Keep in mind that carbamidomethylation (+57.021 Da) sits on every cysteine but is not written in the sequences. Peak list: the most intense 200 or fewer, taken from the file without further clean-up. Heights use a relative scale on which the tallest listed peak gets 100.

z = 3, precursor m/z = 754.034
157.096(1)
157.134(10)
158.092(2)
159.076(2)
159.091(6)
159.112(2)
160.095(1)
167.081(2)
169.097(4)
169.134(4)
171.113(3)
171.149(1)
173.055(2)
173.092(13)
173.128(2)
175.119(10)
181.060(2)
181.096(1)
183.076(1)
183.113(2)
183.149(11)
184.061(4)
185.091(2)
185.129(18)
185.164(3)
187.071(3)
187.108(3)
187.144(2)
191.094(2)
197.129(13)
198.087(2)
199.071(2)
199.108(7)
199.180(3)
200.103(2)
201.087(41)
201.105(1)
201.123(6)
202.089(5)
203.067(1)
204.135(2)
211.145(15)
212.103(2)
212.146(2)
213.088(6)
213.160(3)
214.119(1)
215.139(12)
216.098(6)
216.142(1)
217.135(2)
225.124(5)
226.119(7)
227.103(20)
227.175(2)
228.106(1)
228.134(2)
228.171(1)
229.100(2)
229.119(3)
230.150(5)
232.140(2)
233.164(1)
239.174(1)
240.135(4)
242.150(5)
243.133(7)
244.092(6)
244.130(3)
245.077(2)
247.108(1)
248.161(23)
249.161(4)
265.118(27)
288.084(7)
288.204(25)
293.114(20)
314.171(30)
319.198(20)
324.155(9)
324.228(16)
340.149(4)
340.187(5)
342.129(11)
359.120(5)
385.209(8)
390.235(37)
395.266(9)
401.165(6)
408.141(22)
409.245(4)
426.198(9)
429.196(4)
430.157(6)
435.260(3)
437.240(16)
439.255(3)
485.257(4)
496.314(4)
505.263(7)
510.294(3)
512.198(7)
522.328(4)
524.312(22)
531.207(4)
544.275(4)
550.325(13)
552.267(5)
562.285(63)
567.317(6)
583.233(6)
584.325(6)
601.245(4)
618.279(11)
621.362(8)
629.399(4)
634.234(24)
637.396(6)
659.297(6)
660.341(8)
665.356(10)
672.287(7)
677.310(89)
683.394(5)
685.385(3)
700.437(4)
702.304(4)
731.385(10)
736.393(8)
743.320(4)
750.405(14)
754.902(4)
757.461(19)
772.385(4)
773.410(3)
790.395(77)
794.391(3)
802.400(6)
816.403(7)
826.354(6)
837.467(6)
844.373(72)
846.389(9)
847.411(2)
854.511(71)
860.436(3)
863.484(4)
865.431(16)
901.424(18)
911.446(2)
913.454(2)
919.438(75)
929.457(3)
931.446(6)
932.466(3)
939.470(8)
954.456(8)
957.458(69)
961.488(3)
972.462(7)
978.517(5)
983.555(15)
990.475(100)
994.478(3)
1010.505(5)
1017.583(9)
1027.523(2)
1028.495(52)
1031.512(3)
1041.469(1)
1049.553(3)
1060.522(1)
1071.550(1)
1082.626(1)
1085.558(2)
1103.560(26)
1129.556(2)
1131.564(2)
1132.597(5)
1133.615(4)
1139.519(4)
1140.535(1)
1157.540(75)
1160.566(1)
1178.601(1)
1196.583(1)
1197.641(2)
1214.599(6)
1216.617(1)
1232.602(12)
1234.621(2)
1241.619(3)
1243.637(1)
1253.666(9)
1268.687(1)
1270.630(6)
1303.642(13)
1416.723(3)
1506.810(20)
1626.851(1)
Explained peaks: 157.134: int LA-CO | 159.076: int DA-CO | 173.055: int DG | 173.092: int AT | 183.076: int AE-H2O | 183.149: int PL-CO | 185.091: int DP-CO | 185.129: int LA | 187.071: int DA | 187.108: y4-NH3 2+ | 199.108: int PE-CO | 199.180: int LL-CO | 201.087: int AE | 201.123: int LD-CO | 202.089: int AE iso1 | 211.145: int PL | 212.146: int PL iso1 | 213.088: int DP | 215.139: int EI-CO | 216.142: int EI-CO iso1 | 225.124: int EI-H2O | 227.103: int PE | 227.175: int LL | 228.106: int PE iso1 | 229.119: int LD | 230.150: y2-H2O | 243.133: int EI | 244.092: int GDA | 244.130: y5-H2O 2+ | 245.077: int ED | 248.161: y2 | 265.118: a2 | 288.084: int DGD | 293.114: b2 | 314.171: int LAE | 319.198: y3 | 324.155: int PEP | 324.228: int PLL | 340.187: int EPL | 342.129: int EDP | 359.120: int DGDA | 385.209: int AEIA | 390.235: y4 | 395.266: int PLLA | 401.165: int LDGD | 408.141: b3 | 429.196: int AELD | 437.240: int PEPL | 505.263: y5 | 524.312: int PLLAE | 544.275: y6-H2O | 550.325: int PEPLL | 562.285: y6 | 621.362: int PEPLLA | 634.234: b5 | 637.396: int PLLAEI | 659.297: y7-H2O | 677.310: y7 | 772.385: y8-H2O | 790.395: y8 | 844.373: b7 | 901.424: y9-H2O | 919.438: y9 | 929.457: a8 | 957.458: b8 | 972.462: y10-H2O | 990.475: y10 | 1028.495: b9 | 1085.558: y11-H2O | 1103.560: y11 | 1139.519: b10-H2O | 1157.540: b10 | 1214.599: y12-H2O | 1232.602: y12 | 1270.630: b11 | 1303.642: y13 | 1416.723: y14 | 1626.851: y16
Sequence: YEDPEPLLAEIAELDGDAATK
Probability correct: 99%
Not ruled out: none
Mods: none | Calculated monoisotopic mass: 2259.0794 Da | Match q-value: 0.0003 | Protein: Oxidoreductase (SRIMR7_22680, A0ABY3Z624) | Position in protein: 85-105 | Organism: Streptomyces rimosus | Order not shown by the fragments: Y1-E2, P4-E5, P6-L7, T20-K21

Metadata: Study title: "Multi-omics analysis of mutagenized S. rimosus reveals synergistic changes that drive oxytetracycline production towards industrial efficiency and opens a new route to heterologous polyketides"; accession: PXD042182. The sample analysed here came from Streptomyces rimosus subsp. rimosus. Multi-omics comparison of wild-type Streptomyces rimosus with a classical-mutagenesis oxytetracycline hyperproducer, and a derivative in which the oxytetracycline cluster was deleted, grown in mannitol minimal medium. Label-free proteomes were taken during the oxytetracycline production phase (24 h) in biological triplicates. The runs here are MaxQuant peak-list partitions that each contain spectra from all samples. The sample: material: cells. The proteins were cleaved with trypsin. MS instrument: Q Exactive HF. Multiply charged fragments may be listed at their singly charged m/z, since the data were charge-deconvoluted.